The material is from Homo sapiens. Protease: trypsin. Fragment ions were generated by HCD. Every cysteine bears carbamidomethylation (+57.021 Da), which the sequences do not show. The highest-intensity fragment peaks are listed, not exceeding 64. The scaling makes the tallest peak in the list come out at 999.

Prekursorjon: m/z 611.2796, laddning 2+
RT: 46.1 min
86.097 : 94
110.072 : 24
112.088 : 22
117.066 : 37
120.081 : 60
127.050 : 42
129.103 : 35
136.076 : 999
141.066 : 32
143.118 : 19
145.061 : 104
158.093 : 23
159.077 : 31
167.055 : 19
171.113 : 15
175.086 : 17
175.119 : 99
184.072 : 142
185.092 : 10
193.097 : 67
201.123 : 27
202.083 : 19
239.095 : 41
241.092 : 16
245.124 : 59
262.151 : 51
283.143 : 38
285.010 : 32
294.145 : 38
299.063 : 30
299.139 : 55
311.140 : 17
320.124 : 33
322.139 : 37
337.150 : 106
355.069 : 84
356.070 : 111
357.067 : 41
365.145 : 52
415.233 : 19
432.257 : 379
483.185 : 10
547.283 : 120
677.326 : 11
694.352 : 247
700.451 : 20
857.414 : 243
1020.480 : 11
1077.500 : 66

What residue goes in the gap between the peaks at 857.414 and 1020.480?
The two peaks differ by 163.066; this matches tyrosine (Y), residue mass 163.063.

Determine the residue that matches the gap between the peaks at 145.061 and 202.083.
Peak-to-peak difference 57.022; matches glycine (G), residue mass 57.021.

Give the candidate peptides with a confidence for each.
(+43.01)-TGYYFDGISR (confidence 0.99)

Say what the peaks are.
86.097 (Imm-L/I), 112.088 (Imm-R-NH3), 117.066 (a1), 120.081 (Imm-F), 136.076 (Imm-Y), 143.118 (int. GI-CO), 145.061 (b1), 158.093 (y1-NH3), 171.113 (int. GI), 175.119 (y1), 184.072 (b2-H2O), 201.123 (int. IS), 202.083 (b2), 245.124 (y2-NH3), 262.151 (y2), 283.143 (int. YF-CO), 311.140 (int. YF), 320.124 (int. FDG), 337.150 (a3), 365.145 (b3), 415.233 (y4-NH3), 432.257 (y4), 483.185 (int. YFDG), 547.283 (y5), 677.326 (y6-NH3), 694.352 (y6), 857.414 (y7), 1020.480 (y8), 1077.500 (y9)

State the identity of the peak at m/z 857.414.
The peak at m/z 857.414 is the ion y7, which here means the last 7 residues (YFDGISR), charge 1+.

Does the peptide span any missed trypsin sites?
No missed sites.

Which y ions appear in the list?
y1, y2, y4, y5, y6, y7, y8 and y9.

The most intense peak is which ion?
Peak at m/z 136.076, assigned Imm-Y: the immonium ion of tyrosine.